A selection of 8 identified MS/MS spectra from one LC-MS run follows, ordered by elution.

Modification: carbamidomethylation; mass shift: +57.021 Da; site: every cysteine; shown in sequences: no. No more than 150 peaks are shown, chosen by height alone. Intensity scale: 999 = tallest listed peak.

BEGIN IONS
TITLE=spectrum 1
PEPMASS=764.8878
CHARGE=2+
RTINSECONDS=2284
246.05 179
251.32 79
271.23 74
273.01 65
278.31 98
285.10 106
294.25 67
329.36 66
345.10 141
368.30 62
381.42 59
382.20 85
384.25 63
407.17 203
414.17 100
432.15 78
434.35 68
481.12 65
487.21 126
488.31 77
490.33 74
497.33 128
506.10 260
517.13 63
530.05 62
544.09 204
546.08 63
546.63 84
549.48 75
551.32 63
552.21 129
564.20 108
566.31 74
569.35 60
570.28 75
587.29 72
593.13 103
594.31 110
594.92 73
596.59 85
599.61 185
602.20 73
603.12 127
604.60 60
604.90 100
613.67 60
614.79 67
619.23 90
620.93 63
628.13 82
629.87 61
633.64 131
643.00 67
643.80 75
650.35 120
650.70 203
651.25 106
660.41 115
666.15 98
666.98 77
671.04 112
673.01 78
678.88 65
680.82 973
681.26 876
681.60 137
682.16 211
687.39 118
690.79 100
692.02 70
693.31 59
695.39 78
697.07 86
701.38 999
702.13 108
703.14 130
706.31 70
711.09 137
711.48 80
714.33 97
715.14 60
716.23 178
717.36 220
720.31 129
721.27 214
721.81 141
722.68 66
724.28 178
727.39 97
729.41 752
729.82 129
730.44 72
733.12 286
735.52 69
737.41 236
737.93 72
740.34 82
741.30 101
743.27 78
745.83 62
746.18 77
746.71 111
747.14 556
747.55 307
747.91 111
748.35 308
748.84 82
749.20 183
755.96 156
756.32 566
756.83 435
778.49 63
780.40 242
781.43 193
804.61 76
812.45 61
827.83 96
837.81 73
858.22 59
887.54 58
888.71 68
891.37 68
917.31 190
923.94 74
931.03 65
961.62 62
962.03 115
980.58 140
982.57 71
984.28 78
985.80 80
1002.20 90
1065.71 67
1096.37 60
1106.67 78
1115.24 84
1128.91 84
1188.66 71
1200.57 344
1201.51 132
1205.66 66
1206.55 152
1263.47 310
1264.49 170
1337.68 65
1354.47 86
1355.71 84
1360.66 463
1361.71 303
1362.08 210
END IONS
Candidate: APPPADEAPAPTPAAR
Estimated probability: 0.99
Molecular formula: C67H105N19O22
Measured neutral mass: 1527.761 Da
Order not shown by the fragments: P4-A5, E7-A8, P9-A10, P11-T12, P13-A14
Assigned peaks:
y2 246.05
b4-H2O 345.10
y4 414.17
b5 434.35
y6-H2O 594.31
a7 650.35
b7-H2O 660.41
y14²⁺ 680.82
y15²⁺ 729.41
p-H2O²⁺ 756.32
p-NH3²⁺ 756.83
y8 780.40
b10 917.31
y10 980.58
y13 1263.47
y13 isotope 1264.49
b15 1354.47
y14 1360.66
y14 isotope 1361.71

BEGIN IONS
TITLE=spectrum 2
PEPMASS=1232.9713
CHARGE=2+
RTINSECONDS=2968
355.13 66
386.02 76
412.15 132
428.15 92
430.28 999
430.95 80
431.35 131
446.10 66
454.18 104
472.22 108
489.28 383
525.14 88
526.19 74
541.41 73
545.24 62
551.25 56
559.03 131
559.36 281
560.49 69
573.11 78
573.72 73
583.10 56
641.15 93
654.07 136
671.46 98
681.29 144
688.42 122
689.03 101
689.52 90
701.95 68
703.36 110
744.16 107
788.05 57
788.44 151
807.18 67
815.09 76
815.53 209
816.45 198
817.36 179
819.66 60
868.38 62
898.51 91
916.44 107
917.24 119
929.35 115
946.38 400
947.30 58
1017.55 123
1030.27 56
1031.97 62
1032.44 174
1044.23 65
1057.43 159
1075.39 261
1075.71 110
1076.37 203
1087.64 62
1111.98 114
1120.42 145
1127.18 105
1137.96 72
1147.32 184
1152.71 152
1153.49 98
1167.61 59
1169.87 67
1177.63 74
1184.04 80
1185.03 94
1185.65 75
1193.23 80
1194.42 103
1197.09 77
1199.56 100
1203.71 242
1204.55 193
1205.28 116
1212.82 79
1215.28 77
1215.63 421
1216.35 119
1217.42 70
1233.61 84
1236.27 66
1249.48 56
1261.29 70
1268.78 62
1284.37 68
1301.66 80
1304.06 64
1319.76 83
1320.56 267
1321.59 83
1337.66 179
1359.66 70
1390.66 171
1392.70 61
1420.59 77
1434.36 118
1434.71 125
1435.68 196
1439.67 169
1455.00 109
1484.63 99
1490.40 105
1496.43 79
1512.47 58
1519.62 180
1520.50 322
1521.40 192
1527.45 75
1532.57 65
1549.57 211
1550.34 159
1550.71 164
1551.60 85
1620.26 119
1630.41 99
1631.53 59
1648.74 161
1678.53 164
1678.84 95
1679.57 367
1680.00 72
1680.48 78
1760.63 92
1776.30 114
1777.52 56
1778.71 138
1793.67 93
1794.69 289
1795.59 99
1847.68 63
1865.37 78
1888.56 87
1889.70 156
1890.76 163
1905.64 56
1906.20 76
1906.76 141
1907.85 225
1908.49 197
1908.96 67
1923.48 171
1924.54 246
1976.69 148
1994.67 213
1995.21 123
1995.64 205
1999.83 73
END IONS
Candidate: TAAEVAEDEDDDEEEEEEPEGK
Estimated probability: 0.99
Molecular formula: C97H145N23O52
Measured neutral mass: 2463.928 Da
Order not shown by the fragments: T1-V5, A6-E7, P19-K22
Assigned peaks:
b4-H2O 355.13
y4 430.28
b5-H2O 454.18
b5 472.22
y5 559.36
y5 isotope 560.49
y6 688.42
y7 817.36
b9-H2O 898.51
b9 916.44
y8 946.38
y8 isotope 947.30
y9-H2O 1057.43
y9 1075.39
y10 1204.55
b13 1390.66
y12 1434.71
b14 1519.62
y13-NH3 1532.57
y13 1549.57
b15 1648.74
y14 1678.53
y15 1793.67
y16-NH3 1905.64
b17 1906.76
y17-NH3 1976.69

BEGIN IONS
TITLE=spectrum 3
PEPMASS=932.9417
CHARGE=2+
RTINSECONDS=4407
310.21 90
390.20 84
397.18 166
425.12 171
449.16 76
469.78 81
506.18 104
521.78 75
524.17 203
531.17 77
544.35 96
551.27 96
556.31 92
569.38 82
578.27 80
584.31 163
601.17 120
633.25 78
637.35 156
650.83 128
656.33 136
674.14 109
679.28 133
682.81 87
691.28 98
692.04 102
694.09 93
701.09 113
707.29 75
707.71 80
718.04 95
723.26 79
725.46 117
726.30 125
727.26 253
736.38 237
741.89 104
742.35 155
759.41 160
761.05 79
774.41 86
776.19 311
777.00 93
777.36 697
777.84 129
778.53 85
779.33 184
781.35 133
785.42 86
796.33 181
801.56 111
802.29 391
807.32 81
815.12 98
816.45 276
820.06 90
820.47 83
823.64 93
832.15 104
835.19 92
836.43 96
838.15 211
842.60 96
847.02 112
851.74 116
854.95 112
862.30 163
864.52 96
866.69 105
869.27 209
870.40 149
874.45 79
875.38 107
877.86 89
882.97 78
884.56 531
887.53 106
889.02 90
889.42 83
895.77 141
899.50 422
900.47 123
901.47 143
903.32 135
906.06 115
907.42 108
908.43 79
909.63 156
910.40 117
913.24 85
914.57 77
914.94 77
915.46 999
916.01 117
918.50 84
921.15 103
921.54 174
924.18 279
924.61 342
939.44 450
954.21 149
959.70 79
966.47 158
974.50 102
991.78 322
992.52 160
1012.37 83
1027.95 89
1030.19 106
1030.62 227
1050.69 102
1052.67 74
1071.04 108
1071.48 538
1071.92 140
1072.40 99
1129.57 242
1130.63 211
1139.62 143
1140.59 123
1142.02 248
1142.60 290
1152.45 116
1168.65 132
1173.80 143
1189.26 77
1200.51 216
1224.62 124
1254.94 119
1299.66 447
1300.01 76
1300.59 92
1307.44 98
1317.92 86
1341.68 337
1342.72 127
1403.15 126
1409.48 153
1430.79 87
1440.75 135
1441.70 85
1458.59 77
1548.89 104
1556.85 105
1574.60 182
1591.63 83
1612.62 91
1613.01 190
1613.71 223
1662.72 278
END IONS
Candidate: DHGDVSNQLYANYAIGK
Estimated probability: 0.99
Molecular formula: C81H121N23O28
Measured neutral mass: 1863.869 Da
Order not shown by the fragments: D1-G3, S6-N7, Q8-L9, Y13-K17
Assigned peaks:
b3 310.21
a4 397.18
b4 425.12
b5-H2O 506.18
b5 524.17
y5 551.27
b7-H2O 707.29
y7 736.38
y8 899.50
y8 isotope 900.47
p-H2O²⁺ 924.18
b9 966.47
b10 1129.57
b10 isotope 1130.63
y10 1140.59
b11 1200.51
y12 1341.68
y12 isotope 1342.72
y13 1440.75
y13 isotope 1441.70

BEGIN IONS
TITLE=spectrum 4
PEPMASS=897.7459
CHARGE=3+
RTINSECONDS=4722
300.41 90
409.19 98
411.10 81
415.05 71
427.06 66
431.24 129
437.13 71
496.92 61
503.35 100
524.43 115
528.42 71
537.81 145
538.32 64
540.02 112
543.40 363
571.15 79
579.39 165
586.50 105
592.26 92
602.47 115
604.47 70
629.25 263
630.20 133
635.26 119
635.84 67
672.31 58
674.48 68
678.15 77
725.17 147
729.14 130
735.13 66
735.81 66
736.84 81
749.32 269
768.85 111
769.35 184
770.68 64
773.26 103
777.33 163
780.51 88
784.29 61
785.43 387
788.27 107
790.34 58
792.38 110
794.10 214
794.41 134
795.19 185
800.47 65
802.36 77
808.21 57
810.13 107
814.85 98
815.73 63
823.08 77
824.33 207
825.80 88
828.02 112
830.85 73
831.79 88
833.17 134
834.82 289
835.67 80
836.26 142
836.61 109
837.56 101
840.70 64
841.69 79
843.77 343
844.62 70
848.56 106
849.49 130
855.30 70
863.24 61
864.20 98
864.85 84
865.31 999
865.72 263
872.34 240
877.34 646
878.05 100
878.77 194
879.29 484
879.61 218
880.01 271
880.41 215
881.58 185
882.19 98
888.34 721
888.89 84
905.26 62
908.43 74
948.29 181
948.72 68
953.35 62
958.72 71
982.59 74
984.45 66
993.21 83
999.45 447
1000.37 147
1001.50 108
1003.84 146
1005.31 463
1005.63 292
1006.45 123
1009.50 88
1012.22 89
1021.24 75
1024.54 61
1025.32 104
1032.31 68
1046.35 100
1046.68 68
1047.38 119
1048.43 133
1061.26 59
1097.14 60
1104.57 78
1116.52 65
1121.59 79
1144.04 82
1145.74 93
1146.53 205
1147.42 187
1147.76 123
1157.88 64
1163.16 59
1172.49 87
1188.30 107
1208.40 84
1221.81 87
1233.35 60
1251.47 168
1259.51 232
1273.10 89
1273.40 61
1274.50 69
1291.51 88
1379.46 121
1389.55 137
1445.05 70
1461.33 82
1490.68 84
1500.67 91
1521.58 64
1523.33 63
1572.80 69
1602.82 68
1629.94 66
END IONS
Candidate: NVGSMDKSDPEVGTGLVGAPACGDVMK
Estimated probability: 0.90
Molecular formula: C110H183N31O41S3
Measured neutral mass: 2690.216 Da
Order not shown by the fragments: N1-D9, E11-V12, G13-T14, G15-L16, P20-M26
Assigned peaks:
y10²⁺ 503.35
b16-H2O²⁺ 785.43
b16²⁺ 794.41
y17²⁺ 830.85
b17²⁺ 843.77
b18²⁺ 872.34
y8 877.34
y18²⁺ 879.29
y9 948.29
y10 1005.31
y11 1104.57
b12 1259.51
b26²⁺ 1273.10
y13 1274.50

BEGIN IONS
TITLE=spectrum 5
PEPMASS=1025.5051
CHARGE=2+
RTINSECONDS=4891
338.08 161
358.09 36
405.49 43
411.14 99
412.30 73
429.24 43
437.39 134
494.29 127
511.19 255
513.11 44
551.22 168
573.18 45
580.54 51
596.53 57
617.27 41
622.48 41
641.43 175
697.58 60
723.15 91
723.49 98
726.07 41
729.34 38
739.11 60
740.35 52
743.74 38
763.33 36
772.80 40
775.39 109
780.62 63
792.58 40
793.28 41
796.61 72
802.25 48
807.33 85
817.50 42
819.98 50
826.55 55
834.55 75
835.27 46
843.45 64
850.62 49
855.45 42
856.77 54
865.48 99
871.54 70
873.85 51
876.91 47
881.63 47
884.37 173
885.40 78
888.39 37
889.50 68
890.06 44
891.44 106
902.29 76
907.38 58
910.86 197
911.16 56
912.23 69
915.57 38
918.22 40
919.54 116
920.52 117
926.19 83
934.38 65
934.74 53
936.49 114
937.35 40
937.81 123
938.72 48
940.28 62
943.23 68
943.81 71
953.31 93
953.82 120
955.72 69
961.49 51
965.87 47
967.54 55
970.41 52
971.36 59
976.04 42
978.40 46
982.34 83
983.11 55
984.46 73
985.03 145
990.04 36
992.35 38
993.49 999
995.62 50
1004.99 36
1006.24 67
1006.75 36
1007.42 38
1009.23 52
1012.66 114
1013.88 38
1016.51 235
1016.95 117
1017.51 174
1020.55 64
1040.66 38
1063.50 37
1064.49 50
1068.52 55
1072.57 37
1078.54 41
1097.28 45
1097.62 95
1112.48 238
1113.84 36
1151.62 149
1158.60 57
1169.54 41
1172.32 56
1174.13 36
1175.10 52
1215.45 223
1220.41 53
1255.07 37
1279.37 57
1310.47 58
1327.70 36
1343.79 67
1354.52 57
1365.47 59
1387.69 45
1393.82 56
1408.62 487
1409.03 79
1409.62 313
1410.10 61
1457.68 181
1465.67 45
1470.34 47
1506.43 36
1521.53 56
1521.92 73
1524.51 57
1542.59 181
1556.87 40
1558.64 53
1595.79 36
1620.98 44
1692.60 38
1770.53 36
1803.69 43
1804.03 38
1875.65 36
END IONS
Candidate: (pyro)-QLLVGVNKM(ox)DTETAGPYSK
Estimated probability: 0.99
Molecular formula: C89H144N22O31S
Measured neutral mass: 2048.996 Da
Order not shown by the fragments: Q1-L3, G5-V6, N7-K8, T11-E12, G15-K19
Assigned peaks:
b3 338.08
b4 437.39
y4 or b5 494.29
y5 551.22
y6 622.48
y7 723.49
y15²⁺ or a8 807.33
b8-H2O 817.50
y9-NH3 936.49
y9-NH3 isotope 937.35
y9 953.31
b9 982.34
p-H2O²⁺ 1016.51
y10 1068.52
b10 1097.62
y11 1215.45
b12 1327.70
y13 1457.68
y15-H2O 1595.79

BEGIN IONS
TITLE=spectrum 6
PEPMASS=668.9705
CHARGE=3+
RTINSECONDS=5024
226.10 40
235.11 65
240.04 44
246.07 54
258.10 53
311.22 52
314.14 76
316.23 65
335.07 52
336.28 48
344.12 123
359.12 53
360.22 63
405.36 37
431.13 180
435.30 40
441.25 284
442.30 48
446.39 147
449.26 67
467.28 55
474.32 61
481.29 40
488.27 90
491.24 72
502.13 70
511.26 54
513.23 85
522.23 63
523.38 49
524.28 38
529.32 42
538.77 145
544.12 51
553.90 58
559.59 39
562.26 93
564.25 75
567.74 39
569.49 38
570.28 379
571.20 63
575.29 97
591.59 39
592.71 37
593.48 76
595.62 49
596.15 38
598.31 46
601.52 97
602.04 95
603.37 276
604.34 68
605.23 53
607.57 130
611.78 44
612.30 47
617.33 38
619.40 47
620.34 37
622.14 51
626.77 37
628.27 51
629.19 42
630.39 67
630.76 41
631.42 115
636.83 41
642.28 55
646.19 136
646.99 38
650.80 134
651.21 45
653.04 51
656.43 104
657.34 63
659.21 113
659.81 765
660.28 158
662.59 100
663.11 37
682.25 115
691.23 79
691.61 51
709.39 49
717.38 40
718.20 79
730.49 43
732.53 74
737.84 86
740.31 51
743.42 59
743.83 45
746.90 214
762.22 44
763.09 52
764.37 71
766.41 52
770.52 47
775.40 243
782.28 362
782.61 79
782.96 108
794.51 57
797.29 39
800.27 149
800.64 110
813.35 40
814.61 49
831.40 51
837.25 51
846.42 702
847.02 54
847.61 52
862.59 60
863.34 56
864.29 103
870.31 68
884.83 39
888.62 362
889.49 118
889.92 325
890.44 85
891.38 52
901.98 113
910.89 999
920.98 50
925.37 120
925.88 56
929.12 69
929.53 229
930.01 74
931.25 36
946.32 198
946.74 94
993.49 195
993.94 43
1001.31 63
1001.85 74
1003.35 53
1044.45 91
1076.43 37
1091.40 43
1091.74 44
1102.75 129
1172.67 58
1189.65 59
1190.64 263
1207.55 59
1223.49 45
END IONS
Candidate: LAEQAERYDEMVEYMK
Estimated probability: 0.99
Molecular formula: C86H133N21O30S2
Measured neutral mass: 2003.890 Da
Order not shown by the fragments: M11-V12, M15-K16
Assigned peaks:
b3 314.14
y3 441.25
b5 513.23
b9²⁺ 538.77
y4 570.28
y4 isotope 571.20
b10²⁺ 603.37
y15³⁺ 631.42
b6 642.28
b11-H2O²⁺ 659.81
y10²⁺ 682.25
y11²⁺ 746.90
y12²⁺ 782.28
y6 800.27
y13²⁺ 846.42
b14²⁺ 864.29
y14-H2O²⁺ 901.98
y14²⁺ 910.89
y7 929.53
y15²⁺ 946.32
y8 1044.45
b9 1076.43
y9 1207.55

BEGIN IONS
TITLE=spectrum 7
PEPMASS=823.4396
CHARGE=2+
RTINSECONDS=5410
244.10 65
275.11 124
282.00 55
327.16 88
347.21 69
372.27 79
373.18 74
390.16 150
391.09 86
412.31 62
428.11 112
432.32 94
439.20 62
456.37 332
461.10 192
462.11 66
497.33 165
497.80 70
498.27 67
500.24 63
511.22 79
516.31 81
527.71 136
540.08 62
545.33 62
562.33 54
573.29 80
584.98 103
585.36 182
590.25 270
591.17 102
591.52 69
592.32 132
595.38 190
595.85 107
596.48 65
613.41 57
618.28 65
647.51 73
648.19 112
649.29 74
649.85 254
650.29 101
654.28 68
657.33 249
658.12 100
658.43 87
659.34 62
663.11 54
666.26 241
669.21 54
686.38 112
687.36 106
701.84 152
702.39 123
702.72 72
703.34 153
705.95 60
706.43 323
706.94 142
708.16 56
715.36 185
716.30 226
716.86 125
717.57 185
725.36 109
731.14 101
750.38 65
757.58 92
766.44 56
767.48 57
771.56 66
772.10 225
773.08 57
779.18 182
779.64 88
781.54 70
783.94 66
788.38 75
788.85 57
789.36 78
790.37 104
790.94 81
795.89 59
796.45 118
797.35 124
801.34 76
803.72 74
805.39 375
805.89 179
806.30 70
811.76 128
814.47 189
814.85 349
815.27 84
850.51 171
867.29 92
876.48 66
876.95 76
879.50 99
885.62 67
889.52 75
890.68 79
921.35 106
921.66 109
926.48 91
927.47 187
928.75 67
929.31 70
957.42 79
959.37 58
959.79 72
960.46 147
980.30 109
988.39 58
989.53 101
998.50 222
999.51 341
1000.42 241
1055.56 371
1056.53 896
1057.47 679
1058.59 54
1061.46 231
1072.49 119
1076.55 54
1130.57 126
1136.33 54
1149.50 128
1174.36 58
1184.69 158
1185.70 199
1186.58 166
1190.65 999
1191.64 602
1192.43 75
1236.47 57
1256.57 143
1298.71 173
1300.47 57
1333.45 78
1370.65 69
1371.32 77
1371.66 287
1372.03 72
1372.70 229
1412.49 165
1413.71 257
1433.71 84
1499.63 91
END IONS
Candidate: VINEPTAAAIAYGLDK
Estimated probability: 0.99
Molecular formula: C74H120N18O24
Measured neutral mass: 1644.865 Da
Order not shown by the fragments: V1-I2, P5-T6, G13-D15
Assigned peaks:
y2-H2O 244.10
b3 327.16
y4 432.32
b4-NH3 439.20
b4 456.37
y5 595.38
y12²⁺ 595.85
b6 654.28
y6 666.26
y14²⁺ 717.57
b7 725.36
y7 779.64
b8 796.45
p-H2O²⁺ 814.85
y8 850.51
b9 867.29
y9 921.66
y11-NH3 1076.55
y12 1190.65
y12 isotope 1191.64
y14 1433.71
b15 1499.63

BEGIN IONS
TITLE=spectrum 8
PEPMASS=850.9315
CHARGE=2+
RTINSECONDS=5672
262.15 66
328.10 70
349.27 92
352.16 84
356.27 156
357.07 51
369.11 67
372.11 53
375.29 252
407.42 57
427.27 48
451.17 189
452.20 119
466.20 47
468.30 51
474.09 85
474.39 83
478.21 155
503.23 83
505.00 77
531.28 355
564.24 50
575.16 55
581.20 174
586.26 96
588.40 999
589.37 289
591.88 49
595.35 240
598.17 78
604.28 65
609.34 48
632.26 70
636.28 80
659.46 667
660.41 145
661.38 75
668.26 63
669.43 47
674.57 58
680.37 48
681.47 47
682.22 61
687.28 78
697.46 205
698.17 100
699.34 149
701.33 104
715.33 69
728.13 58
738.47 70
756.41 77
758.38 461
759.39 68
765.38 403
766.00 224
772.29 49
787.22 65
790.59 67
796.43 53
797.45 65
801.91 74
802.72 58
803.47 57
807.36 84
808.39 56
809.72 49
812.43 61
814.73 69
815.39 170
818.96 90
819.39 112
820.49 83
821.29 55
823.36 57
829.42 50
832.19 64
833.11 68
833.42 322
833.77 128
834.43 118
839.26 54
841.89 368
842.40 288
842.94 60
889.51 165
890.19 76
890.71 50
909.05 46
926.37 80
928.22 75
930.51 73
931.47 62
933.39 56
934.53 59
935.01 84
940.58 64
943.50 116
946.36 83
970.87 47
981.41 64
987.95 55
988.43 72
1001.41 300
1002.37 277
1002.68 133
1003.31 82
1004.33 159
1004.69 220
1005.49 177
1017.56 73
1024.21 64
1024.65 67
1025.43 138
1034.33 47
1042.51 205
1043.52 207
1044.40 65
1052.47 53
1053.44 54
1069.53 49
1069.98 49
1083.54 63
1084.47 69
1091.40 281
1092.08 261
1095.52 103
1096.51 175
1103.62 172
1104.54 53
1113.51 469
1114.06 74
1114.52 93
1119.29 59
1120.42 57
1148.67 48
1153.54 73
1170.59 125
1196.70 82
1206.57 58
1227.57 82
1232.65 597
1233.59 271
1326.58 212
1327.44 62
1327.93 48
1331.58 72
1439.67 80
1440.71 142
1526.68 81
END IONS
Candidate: GNPTVEVDMVAGGVLSR
Estimated probability: 0.99
Molecular formula: C71H121N21O25S
Measured neutral mass: 1699.848 Da
Order not shown by the fragments: G1-N2, P3-V5
Assigned peaks:
y2 262.15
b4-H2O 352.16
y3 375.29
b5-H2O 451.17
y4 474.09
y5 531.28
b6-NH3 581.20
y6 588.40
y6 isotope 589.37
b6 598.17
y7 659.46
y7 isotope 660.41
b7-NH3 680.37
b7 697.46
y8 758.38
y8 isotope 759.39
y15²⁺ 765.38
b8 812.43
p-H2O²⁺ 841.89
y9 889.51
b9-NH3 926.37
b9 943.50
y10 1004.69
b10-NH3 1025.43
b10 1042.51
b11-H2O 1095.52
b11-NH3 1096.51
y11 1103.62
y11 isotope 1104.54
b11 1113.51
b12-NH3 1153.54
b12 1170.59
b13 1227.57
y12 1232.65
y12 isotope 1233.59
b14 1326.58
b14 isotope 1327.44
b15 1439.67
b16 1526.68

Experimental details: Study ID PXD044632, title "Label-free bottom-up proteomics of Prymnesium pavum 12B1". The sample was sourced from Prymnesium parvum. Sample details: strain: 12B1; material: lyophilized cell pellet; extract: tryptic peptides (urea/SDS lysate). Proteolysis was carried out with trypsin. Spectra were recorded on Orbitrap Fusion using CID fragmentation. Fragments were measured at unit resolution, so match them within 0.5 m/z.